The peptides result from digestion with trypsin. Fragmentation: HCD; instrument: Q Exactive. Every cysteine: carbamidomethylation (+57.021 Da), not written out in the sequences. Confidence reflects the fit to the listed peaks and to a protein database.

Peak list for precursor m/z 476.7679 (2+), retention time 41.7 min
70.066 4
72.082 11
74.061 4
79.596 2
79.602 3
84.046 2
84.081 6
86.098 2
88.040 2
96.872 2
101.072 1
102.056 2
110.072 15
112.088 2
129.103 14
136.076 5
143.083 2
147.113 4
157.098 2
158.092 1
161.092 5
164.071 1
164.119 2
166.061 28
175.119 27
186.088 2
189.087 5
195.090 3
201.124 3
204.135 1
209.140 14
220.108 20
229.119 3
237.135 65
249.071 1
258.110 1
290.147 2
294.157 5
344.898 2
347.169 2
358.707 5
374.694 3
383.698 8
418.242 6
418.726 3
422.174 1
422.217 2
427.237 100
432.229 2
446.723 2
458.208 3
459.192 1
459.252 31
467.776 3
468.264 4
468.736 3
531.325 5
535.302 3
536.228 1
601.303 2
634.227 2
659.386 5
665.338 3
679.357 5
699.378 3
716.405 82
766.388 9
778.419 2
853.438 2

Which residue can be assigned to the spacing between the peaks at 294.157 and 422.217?
The distance between the peaks is 128.060, which fits the residue mass of glutamine (Q), 128.059.

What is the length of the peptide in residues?
It contains 8 residues.

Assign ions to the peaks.
mz,ion
175.119,y1 +R
290.147,y2 +D
418.242,y3 +K
531.325,y4 +I
659.386,y5 +Q
716.405,y6 +G
358.707,y6^2
427.237,y7^2 +H
237.135,b2 +VH
294.157,b3 +G
422.217,b4 +Q
535.302,b5 +I
778.419,b7 +KD
158.092,y1-17
699.378,y6-17
418.726,y7-17^2
209.140,a2
186.088,int(GQ)
195.090,int(HG)
72.082,V immonium
84.046,Q-17 immonium
84.081,K-17 immonium
86.098,L/I immonium
88.040,D immonium
101.072,Q immonium
110.072,H immonium
112.088,R-17 immonium

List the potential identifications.
VHGQIKDR, probable

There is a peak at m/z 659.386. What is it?
m/z 659.386: y5, the last 5 residues (QIKDR), charge 1+.

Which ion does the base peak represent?
mz=427.237; ion=y7^2; description=the last 7 residues (HGQIKDR), charge 2+

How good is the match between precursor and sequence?
With a calculated m/z of 476.7698, the error comes to -3.9 ppm.

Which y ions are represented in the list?
y1, y2, y3, y4, y5, y6 and y7.